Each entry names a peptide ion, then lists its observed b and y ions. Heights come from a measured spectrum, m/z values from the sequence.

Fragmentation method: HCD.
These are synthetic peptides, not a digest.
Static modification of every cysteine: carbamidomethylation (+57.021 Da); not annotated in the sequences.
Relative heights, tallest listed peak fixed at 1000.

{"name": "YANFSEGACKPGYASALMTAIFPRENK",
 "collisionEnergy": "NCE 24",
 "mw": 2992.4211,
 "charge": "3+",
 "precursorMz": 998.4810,
 "mzs": [643.352, 790.421, 837.865, 894.406, 903.505, 933.483, 974.542, 1075.589, 1077.545, 1141.575, 1206.630, 1249.612],
 "intensities": [750, 750, 250, 500, 750, 500, 750, 750, 250, 500, 1000, 500],
 "ion": ["y5", "y6", "b16++", "b17++", "y7", "y17++", "y8", "y9", "y19++", "y21++", "y10", "y23++"]}

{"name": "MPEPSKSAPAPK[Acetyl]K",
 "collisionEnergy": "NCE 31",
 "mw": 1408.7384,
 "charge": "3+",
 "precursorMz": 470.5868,
 "mzs": [147.113, 207.639, 229.101, 291.684, 317.218, 327.203, 358.143, 414.271, 414.700, 434.766, 478.282, 485.308, 526.809, 542.228, 582.361, 591.330, 639.856, 653.398, 670.323, 740.430, 828.392, 868.525, 955.557, 996.482, 1052.610],
 "intensities": [70, 20, 50, 440, 70, 20, 160, 910, 20, 70, 50, 140, 1000, 20, 620, 70, 330, 110, 30, 220, 30, 40, 50, 10, 200],
 "ion": ["y1", "y3++", "b2", "y5++", "y2", "y6++", "b3", "y3", "b8++", "y8++", "y9++", "y4", "y10++", "b5", "y5", "y11++", "y12++", "y6", "b6", "y7", "b8", "y8", "y9", "b10", "y10"]}

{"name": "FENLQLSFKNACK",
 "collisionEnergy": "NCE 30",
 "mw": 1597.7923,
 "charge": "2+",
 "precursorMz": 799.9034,
 "mzs": [147.113, 277.118, 307.143, 378.181, 391.161, 492.223, 504.245, 548.284, 604.826, 620.318, 632.304, 646.835, 661.848, 726.369, 726.851, 745.388, 767.387, 832.420, 854.419, 967.503, 979.488, 1095.562, 1208.646, 1221.626, 1292.663, 1322.688, 1452.694],
 "intensities": [180, 700, 350, 210, 1000, 390, 320, 230, 160, 250, 140, 30, 340, 90, 100, 160, 270, 120, 890, 760, 70, 480, 150, 50, 70, 160, 30],
 "ion": ["y1", "b2", "y2", "y3", "b3", "y4", "b4", "y9++", "y10++", "y5", "b5", "b11++", "y11++", "y12++", "b12++", "b6", "y6", "b7", "y7", "y8", "b8", "y9", "y10", "b10", "b11", "y11", "b12"]}

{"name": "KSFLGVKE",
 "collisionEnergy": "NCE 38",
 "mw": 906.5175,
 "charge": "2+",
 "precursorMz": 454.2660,
 "mzs": [148.060, 216.134, 276.155, 363.203, 375.224, 432.245, 476.287, 533.308, 545.329, 632.377, 692.398, 779.430],
 "intensities": [276, 103, 1000, 69, 69, 276, 138, 103, 172, 138, 103, 241],
 "ion": ["y1", "b2", "y2", "b3", "y3", "y4", "b4", "b5", "y5", "b6", "y6", "y7"]}